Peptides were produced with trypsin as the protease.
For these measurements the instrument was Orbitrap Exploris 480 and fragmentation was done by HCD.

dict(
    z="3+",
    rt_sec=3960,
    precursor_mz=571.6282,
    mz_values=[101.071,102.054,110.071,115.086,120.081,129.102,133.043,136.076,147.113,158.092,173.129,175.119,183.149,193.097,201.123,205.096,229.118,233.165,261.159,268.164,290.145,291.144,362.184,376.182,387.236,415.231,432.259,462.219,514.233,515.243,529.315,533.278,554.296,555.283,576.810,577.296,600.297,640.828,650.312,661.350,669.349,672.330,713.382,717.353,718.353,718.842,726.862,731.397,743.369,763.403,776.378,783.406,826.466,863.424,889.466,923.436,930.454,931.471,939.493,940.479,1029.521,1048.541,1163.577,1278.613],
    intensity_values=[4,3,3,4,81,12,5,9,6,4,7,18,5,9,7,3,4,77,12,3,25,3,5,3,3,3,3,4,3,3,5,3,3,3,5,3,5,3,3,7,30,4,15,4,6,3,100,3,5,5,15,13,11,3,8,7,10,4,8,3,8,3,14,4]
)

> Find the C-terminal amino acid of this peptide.
It is arginine (R).

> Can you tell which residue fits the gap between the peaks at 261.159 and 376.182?
That is a gap of 115.023, so it matches aspartate (D) (residue mass 115.027).

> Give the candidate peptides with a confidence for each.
{"FIDGQGRPVAGPLDDR": "99%"}

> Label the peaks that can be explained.
101.071,immonium Q
120.081,immonium F
158.092,y1-NH3
175.119,y1
201.123,int ID-CO
229.118,int ID
233.165,a2
261.159,b2
268.164,int PVA
290.145,y2
376.182,b3
576.810,y11²⁺
669.349,y13²⁺
672.330,y6
718.353,y14-NH3²⁺
726.862,y14²⁺
743.369,y7
783.406,y15²⁺
939.493,y9

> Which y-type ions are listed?
y1, y2, y6, y7, y9, y11, y13, y14 and y15.

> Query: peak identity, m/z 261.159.
It is b2 at m/z 261.159: the first 2 residues (FI), charge 1+.

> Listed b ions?
b2 and b3.